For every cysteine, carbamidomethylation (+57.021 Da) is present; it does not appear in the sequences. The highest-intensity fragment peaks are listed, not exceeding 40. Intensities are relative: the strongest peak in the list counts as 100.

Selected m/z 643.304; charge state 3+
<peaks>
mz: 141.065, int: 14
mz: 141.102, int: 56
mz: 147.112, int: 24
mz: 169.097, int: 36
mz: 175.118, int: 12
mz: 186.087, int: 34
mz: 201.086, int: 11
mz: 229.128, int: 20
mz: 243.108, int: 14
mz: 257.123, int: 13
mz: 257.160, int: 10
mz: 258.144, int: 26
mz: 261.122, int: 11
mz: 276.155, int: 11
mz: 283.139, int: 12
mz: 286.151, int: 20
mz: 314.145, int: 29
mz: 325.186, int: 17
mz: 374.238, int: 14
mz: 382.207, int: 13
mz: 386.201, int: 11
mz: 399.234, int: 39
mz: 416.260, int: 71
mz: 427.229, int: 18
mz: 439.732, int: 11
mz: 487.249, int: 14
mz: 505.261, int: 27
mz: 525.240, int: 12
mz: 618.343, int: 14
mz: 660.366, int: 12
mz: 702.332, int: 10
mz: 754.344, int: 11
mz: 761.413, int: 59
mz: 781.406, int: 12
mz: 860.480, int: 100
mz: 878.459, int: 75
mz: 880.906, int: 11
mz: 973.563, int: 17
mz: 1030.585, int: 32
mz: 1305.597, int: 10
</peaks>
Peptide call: PANNQVECHPYLTQEK (confidence 99%)
Share of listed intensity explained: 36%; Bonds covered: 9 of 15; Protein: aldose reductase (AKR1B1, A0A671YI04); Position in protein: 196-211; Species: Sparus aurata; Observed mass: 1926.890 Da
Peak annotations: a2 = 141.102, y1 = 147.112, b2 = 169.097, y2-H2O = 258.144, y2 = 276.155, b3 = 283.139, y3-H2O = 386.201, y7²⁺ = 439.732, y4-H2O = 487.249, y4 = 505.261, b5 = 525.240, y5 = 618.343, y11²⁺ = 702.332, y6 = 781.406, y7 = 878.459

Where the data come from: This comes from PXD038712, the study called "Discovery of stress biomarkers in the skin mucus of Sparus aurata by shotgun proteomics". Origin (species): Sparus aurata. Digestion was done with trypsin. These spectra were measured on Q Exactive.